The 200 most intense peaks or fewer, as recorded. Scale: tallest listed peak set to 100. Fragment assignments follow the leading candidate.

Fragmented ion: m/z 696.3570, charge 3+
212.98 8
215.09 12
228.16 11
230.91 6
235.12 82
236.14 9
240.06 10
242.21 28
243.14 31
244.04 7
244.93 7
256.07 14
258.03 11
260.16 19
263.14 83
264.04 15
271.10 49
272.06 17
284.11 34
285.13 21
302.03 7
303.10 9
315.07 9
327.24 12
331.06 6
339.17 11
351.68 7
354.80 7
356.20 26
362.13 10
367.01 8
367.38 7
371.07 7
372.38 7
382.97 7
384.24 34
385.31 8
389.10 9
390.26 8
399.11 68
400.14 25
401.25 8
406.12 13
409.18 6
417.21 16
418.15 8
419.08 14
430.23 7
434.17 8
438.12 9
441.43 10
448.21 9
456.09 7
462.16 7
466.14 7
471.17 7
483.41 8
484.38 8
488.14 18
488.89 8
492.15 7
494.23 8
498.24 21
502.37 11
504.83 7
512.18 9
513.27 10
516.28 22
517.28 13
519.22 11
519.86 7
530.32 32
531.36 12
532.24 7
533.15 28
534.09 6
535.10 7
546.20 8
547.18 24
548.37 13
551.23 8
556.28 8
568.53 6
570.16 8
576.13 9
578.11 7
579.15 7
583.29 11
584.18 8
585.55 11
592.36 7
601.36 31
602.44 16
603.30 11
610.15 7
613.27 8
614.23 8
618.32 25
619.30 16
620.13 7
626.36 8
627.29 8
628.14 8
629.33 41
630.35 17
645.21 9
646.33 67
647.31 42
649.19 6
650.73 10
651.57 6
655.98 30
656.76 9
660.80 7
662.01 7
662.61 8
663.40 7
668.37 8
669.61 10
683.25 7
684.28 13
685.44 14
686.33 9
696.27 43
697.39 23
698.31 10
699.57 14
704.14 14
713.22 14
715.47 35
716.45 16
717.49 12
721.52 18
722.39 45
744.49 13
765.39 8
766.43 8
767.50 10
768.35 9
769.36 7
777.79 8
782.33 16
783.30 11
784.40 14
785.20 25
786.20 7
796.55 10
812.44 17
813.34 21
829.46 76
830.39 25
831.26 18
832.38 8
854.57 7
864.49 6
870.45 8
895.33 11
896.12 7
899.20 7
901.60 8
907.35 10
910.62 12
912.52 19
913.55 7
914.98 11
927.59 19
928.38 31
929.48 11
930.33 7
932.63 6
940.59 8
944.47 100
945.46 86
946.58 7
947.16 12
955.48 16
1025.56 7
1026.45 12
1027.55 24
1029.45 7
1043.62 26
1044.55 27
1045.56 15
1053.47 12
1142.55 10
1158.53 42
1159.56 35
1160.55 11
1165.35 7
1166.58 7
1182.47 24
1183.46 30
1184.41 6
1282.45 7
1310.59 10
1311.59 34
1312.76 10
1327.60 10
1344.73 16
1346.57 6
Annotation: [(260.16, "y2"), (389.10, "y3"), (502.37, "y4"), (829.46, "y7"), (944.47, "y8"), (1043.62, "y9"), (1158.53, "y10"), (1344.73, "y11"), (721.52, "y12++"), (777.79, "y13++"), (263.14, "b2"), (362.13, "b3"), (646.33, "b6"), (1044.55, "b9"), (812.44, "y7-NH3"), (1025.56, "y9-H2O"), (516.28, "b5-NH3"), (235.12, "a2"), (715.47, "y6 or b13++"), (830.39, "y7 isotope"), (1045.56, "b9 isotope"), (1159.56, "y10 isotope")]
Peptide: VYVGNLPWDVDNGRLEQL
Chance of being right: 0.99
Elemental formula: C94H143N25O29
Theoretical neutral mass: 2086.0484 Da
Precursor mass error: +0.4 ppm
Matched intensity: 24%
Cleavages seen: 12 of 17
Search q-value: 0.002
Precursor neutral mass: 2086.049 Da
Peptide ends: one end was not made by the enzyme
Residues whose order the peaks leave open: V1-Y2, G4-N5, N12-R14, Q17-L18

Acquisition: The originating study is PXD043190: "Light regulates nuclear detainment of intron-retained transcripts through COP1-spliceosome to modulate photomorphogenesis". The biological source of the sample is Arabidopsis thaliana. The sample: genotype: DCS6 overexpression (YFP tag); treatment: immunoprecipitation bait DCS6 (YFP tag). Digestion of the proteins employed trypsin. Instrument used: Orbitrap Fusion. Fragmentation used: HCD. Fragments were measured at unit resolution, so match them within 0.5 m/z.